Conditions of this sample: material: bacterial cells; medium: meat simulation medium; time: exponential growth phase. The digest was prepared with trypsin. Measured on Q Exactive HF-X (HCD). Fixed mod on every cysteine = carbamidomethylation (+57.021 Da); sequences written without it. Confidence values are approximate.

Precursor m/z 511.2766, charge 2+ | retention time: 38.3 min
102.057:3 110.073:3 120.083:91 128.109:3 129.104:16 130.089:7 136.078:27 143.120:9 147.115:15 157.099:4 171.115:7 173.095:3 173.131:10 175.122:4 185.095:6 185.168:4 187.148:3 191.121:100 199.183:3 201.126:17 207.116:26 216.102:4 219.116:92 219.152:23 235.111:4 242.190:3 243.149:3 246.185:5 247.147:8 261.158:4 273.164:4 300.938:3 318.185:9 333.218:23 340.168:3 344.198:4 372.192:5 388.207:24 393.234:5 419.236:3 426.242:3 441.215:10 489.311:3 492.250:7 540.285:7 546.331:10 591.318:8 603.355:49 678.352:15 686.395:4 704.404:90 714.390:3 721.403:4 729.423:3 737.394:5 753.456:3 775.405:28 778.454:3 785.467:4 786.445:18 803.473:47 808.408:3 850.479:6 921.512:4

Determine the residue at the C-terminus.
R, that is, arginine.

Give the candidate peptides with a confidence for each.
VFPSVTSER [very high, 99%]

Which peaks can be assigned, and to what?
imm E = 102.057 | imm F = 120.083 | y1 = 175.122 | a2 = 219.152 | b2 = 247.147 | b3 = 344.198 | y7++ = 388.207 | y4 = 492.250 | y5 = 591.318 | y6 = 678.352 | y7 = 775.405
Another precursor seems to contribute: AFVTGGGVSVK, 2+, precursor 511.30. Ions: y1 = 147.115 | b2 = 219.116 | y2 = 246.185 | b3 = 318.185 | y3 = 333.218 | b4 = 419.236 | y5 = 489.311 | y6 = 546.331 | y7 = 603.355 | y8 = 704.404 | y9 = 803.473